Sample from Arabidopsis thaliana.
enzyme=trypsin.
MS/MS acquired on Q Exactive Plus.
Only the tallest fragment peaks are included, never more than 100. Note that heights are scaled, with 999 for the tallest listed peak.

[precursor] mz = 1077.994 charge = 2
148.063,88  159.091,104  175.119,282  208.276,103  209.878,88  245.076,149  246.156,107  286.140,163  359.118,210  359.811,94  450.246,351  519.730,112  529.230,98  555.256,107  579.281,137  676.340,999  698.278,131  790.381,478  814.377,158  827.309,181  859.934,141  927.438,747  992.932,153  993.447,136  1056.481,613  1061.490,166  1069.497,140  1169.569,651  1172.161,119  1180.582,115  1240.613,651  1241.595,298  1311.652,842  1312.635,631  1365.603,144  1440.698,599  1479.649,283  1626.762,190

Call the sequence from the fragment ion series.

The precursor at m/z 1077.994 with charge 2+ has a neutral mass of 2153.973 Da.

y ladder, read from the C-terminal end, beginning with water plus a proton (19.018):
y1 175.119: +156.101 = R
y2 246.156: +71.037 = A
y4 450.246: +204.090 = tentatively F + G, order unknown
y5 579.281: +129.035 = E
y6 676.340: +97.059 = P
y7 790.381: +114.041 = N
y8 927.438: +137.057 = H
y9 1056.481: +129.043 = E
y10 1169.569: +113.088 = L/I
y11 1240.613: +71.044 = A
y12 1311.652: +71.039 = A
y13 1440.698: +129.046 = E
y14 1626.762: +186.064 = W
MH+ exceeds the last y ion by 528.22, corresponding to an open gap

b ladder from the N-terminus, baseline proton = 1.007:
b 286.140: +285.133 = tentatively E + R, or V + W, order unknown
b 529.230: +243.090 = tentatively D + Q, or E + N, or G + W, order unknown
b 1365.603: +836.373 = an open gap
b 1479.649: +114.046 = N

Together the steps give (285.133 Da)(243.090 Da)WEAALEHNPE(204.090 Da)AR, with each open stretch written as its mass. I and L are not distinguished.

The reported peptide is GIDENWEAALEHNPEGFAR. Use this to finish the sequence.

Gap 285.133 -> GID (285.132)
Gap 243.090 -> EN (243.086)
Gap 204.090 -> GF (204.090)
Whole peptide: calculated 2153.977 Da, measured 2153.973.

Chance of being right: 99%
Labelled peaks:
676.340,y6
1311.652,y12
927.438,y8
1169.569,y10
1240.613,y11
1056.481,y9
1440.698,y13
790.381,y7
450.246,y4
1479.649,b13
175.119,y1
359.118,int DEN
1626.762,y14
827.309,b7-NH3
286.140,b3
992.932,y17++
245.076,int DE
1365.603,b12
1069.497,parent-NH3++
579.281,y5
698.278,b6-NH3
246.156,y2
159.091,imm W
529.230,b5